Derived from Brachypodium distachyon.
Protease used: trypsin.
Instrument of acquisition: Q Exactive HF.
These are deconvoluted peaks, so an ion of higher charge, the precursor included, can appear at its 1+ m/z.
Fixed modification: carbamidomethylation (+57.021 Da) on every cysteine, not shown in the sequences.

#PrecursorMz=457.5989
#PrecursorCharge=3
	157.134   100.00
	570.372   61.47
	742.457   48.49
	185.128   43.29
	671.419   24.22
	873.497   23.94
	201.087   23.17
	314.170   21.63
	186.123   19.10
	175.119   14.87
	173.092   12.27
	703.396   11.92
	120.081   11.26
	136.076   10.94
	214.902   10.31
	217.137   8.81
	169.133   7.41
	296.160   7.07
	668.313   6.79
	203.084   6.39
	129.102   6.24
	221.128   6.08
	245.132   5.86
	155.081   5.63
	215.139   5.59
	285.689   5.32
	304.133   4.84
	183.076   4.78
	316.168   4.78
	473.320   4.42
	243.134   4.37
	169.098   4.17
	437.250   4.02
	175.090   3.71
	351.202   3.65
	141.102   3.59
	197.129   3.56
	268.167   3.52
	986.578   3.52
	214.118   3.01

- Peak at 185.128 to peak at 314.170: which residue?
  The difference is 129.042, which corresponds to glutamate (E), residue mass 129.043.

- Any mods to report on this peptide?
  No modifications to list.

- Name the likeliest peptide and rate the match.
  ALEALMATPGIKR (prob. 99%)

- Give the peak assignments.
  155.081 -> PG internal | 157.134 -> a2 | 173.092 -> AT internal | 175.090 -> MA-CO internal | 175.119 -> y1 | 183.076 -> EA-H2O internal | 185.128 -> b2 | 201.087 -> EA internal | 203.084 -> MA internal | 215.139 -> LE-CO internal | 217.137 -> LM-CO internal | 243.134 -> LE internal | 245.132 -> LM internal | 268.167 -> PGI internal | 285.689 -> y5^2 | 296.160 -> b3-H2O | 304.133 -> MAT internal | 314.170 -> b3 | 316.168 -> ALM internal | 437.250 -> y8^2 | 473.320 -> y4 | 570.372 -> y5 | 671.419 -> y6 | 742.457 -> y7 | 873.497 -> y8 | 986.578 -> y9